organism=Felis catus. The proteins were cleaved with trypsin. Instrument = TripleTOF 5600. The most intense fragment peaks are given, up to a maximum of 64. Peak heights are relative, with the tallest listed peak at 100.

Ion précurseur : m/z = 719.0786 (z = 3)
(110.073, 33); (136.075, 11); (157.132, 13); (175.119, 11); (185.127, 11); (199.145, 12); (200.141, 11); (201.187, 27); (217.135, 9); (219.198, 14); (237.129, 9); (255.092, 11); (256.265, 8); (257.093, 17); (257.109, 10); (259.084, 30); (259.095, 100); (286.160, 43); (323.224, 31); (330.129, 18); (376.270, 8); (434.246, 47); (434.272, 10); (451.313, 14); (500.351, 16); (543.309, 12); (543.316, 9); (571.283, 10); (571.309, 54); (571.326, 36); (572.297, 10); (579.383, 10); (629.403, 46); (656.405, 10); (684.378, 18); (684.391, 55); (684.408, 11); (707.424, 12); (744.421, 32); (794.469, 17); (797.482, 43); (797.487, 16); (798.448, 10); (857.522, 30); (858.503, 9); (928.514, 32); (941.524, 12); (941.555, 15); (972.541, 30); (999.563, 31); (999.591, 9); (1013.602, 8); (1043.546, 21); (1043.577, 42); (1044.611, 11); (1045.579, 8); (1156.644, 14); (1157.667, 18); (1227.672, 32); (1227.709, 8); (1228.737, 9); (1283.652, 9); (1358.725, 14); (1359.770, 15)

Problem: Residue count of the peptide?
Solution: The peptide is 16 residues long.

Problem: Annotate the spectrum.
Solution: 175.119 = y1 +R; 500.351 = y4 +LLV; 629.403 = y5 +E; 744.421 = y6 +D; 857.522 = y7 +L; 972.541 = y8 +D; 1043.577 = y9 +A; 1156.644 = y10 +L; 1227.709 = y11 +A; 1358.725 = y12 +M; 571.309 = b2 +[+304.2054]-EH; 286.160 = b2^2+; 684.391 = b3 +L; 797.482 = b4 +L; 928.514 = b5 +M; 999.563 = b6 +A; 941.524 = b14^2+; 543.316 = a2; 656.405 = a3; 157.132 = internal AL-CO; 185.127 = internal AL; 110.073 = immonium H

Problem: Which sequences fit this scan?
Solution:
1) [+304.2054]-EHLLMALADLDELLVR (confidence 0.99)

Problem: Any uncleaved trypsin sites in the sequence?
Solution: No.

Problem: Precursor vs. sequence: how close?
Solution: m/z calculated: 719.0748. Resulting error: +5.3 ppm.